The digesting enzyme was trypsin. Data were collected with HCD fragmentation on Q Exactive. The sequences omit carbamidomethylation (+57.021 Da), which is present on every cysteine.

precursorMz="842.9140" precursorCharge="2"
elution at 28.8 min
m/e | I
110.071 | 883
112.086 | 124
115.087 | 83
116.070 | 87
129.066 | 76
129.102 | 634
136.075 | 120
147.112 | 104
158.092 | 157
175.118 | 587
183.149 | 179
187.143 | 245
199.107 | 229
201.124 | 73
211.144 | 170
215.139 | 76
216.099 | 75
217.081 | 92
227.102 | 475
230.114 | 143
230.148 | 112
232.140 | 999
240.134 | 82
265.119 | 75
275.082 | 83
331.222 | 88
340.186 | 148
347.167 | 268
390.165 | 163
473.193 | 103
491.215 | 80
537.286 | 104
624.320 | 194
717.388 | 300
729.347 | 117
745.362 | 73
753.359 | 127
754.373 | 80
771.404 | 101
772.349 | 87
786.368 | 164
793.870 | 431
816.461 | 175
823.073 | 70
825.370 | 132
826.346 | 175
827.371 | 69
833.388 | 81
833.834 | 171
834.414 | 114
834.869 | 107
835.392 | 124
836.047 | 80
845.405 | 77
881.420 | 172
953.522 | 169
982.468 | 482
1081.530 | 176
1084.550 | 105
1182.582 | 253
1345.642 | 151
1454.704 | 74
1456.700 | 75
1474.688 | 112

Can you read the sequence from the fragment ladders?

The precursor's neutral mass is 1683.813 Da, given m/z 842.9140 and charge 2+.

y series | from C-terminus | start H2O + H+ (19.018):
y1 175.118: +156.100 = R
y? 537.286: +362.168 = a gap, left open
y? 624.320: +87.034 = S
y? 753.359: +129.039 = E
y? 881.420: +128.061 = Q
y? 982.468: +101.048 = T
y? 1081.530: +99.062 = V
y? 1182.582: +101.052 = T
y? 1345.642: +163.060 = Y
y? 1474.688: +129.046 = E
Delta mass, final y ion to intact peptide (MH+): 210.13 = a gap consistent with L/I + P

b series read N-terminus first; origin at a proton (1.007):
b2 211.144: +210.137 = a gap consistent with L/I + P
b3 340.186: +129.042 = E

Combined: [210.137 Da]EYTVTQES[362.168 Da]R. These steps give only the mass of each gap.

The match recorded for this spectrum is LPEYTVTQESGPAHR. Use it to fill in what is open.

Gap 210.137 -> LP (210.137)
Gap 362.168 -> GPAH (362.170)
Peptide mass: 1683.822 Da (calculated).

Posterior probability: 99%
What each peak is: 110.071 = imm H | 112.086 = imm R-NH3 | 136.075 = imm Y | 158.092 = y1-NH3 | 175.118 = y1 | 183.149 = a2 | 211.144 = b2 | 340.186 = b3 | 390.165 = internal-PEY | 491.215 = internal-PEYT | 537.286 = y5 | 624.320 = y6 | 753.359 = y7 | 786.368 = y14(2+) | 881.420 = y8 | 982.468 = y9 | 1081.530 = y10 | 1182.582 = y11 | 1345.642 = y12 | 1474.688 = y13